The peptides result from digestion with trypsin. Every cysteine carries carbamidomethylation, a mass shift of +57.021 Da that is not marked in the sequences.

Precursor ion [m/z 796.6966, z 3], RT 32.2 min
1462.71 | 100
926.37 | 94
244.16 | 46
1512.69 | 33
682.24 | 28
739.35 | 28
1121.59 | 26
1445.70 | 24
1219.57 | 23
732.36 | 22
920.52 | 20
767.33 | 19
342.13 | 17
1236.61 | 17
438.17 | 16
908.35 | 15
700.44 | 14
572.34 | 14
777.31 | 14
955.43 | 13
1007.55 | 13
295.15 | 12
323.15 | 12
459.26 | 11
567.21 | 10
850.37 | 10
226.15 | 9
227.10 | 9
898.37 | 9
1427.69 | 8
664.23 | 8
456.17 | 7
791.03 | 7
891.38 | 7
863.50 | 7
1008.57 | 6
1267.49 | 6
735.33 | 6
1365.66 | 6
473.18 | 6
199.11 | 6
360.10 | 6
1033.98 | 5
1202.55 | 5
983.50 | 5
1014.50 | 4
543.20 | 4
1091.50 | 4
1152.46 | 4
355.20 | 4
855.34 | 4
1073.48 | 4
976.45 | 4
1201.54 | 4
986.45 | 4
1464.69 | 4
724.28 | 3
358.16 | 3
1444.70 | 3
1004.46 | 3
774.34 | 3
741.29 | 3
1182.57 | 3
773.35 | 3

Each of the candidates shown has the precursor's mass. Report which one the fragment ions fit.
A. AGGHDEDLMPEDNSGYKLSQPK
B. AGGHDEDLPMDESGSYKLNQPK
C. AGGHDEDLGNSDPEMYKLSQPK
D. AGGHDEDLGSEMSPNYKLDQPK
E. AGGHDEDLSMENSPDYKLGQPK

Choice A (AGGHDEDLMPEDNSGYKLSQPK). Compare the matched b and y ions: 18 for A, 8 for B, 9 for C, 5 for D and 5 for E.

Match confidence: 0.99
Explained peaks: 199.11 [PE-CO internal]; 226.15 [y2-H2O]; 227.10 [PE internal]; 244.16 [y2]; 295.15 [a4]; 323.15 [b4]; 342.13 [PED internal]; 355.20 [y3-NH3]; 358.16 [EDL internal]; 360.10 [DED internal]; 438.17 [b5]; 456.17 [PEDN internal]; 459.26 [y4]; 473.18 [DEDL internal]; 543.20 [PEDNS internal]; 567.21 [b6]; 572.34 [y5]; 664.23 [b7-H2O]; 682.24 [b7]; 700.44 [y6]; 777.31 [b8-H2O]; 791.03 [p-NH3+++]; 863.50 [y7]; 898.37 [a9]; 908.35 [b9-H2O]; 920.52 [y8]; 926.37 [b9]; 1007.55 [y9]; 1121.59 [y10]; 1152.46 [b11]; 1236.61 [y11]; 1267.49 [b12]; 1365.66 [y12]; 1444.70 [y13-H2O]; 1445.70 [y13-NH3]; 1462.71 [y13]